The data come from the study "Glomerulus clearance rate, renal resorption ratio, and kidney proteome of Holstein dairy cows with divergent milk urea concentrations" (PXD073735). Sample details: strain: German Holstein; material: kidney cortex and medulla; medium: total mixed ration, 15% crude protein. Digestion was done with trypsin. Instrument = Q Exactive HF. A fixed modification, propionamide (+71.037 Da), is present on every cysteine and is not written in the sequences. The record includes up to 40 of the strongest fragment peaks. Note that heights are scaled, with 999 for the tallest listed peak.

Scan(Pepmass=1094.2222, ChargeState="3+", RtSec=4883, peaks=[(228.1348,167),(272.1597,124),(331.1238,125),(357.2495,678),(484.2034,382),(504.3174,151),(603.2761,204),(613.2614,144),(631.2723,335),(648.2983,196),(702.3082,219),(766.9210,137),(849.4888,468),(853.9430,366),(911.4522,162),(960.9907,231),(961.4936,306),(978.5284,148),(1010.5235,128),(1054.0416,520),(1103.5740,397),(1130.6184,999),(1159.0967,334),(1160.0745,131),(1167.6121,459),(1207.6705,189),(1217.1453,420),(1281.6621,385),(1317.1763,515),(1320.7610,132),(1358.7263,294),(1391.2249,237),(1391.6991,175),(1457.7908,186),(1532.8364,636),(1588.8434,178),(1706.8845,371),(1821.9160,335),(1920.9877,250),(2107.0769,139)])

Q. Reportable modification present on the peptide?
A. Nope.

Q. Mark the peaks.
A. 357.2495 is y3 +PIK, 504.3174 is y4 +F, 849.4888 is y7 +PFT, 978.5284 is y8 +E, 1207.6705 is y10 +TK, 1320.7610 is y11 +L, 1532.8364 is y13 +PD, 766.9210 is y13++, 1706.8845 is y14 +C, 853.9430 is y14++, 1821.9160 is y15 +D, 911.4522 is y15++, 1920.9877 is y16 +V, 960.9907 is y16++, 1010.5235 is y17++ +V, 2107.0769 is y18 +S, 1054.0416 is y18++, 1103.5740 is y19++ +V, 1167.6121 is y20++ +Q, 1217.1453 is y21++ +V, 1281.6621 is y22++ +E, 1317.1763 is y23++ +A, 272.1597 is b3 +GLT, 648.2983 is b6 +DNF, 961.4936 is y8-NH3, 1159.0967 is y20-NH3++, 484.2034 is b5-NH3, 631.2723 is b6-NH3, 702.3082 is b7-NH3, 228.1348 is internal-VQ, 331.1238 is internal-TDN

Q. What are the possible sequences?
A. GLTDNFAEVQVSVVDCPDLTKEPFTFPIK, 0.99

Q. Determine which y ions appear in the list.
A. y3, y4, y7, y8, y10, y11, y13, y14, y15, y16, y17, y18, y19, y20, y21, y22 and y23.

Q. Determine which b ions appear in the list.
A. b3 and b6.